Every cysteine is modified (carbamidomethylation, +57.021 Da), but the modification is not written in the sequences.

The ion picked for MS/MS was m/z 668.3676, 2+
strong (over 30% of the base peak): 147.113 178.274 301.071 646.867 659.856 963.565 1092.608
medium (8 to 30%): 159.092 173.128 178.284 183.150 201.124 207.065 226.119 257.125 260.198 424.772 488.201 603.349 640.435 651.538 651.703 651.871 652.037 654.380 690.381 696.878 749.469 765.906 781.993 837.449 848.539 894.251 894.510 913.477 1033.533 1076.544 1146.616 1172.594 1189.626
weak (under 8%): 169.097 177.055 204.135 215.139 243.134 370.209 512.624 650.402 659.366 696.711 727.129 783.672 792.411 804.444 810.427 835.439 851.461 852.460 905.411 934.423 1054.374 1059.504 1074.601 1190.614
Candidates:
1. [+43.0058]-SLEDVVRAYLK - good
Mods: carbamylation on the N-terminus
Elemental formula: C59H98N16O19
Calculated monoisotopic mass: 1334.7194 Da
Error: +0.9 ppm
Measured neutral mass: 1334.721 Da
Residues whose order the peaks leave open: R7-A8
Marked peaks:
659.856	prec-NH3++
963.565	y(8)
147.113	y(1)
1092.608	y(9)
1189.626	b(10)
603.349	y(10)++
1076.544	b(9)
226.119	b(2)-H2O
749.469	y(6)
913.477	b(8)
848.539	y(7)
260.198	y(2)
488.201	b(4)
1172.594	b(10)-NH3
424.772	y(7)++
650.402	y(5)
659.366	prec-H2O++
1074.601	y(9)-H2O

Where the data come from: Species listed for the study: Homo sapiens and Mus musculus. Sample details: genotype: JMJD5 catalytically dead mutant. Proteolysis was carried out with trypsin. The instrument in this experiment was Orbitrap Fusion Lumos; ions were fragmented by HCD.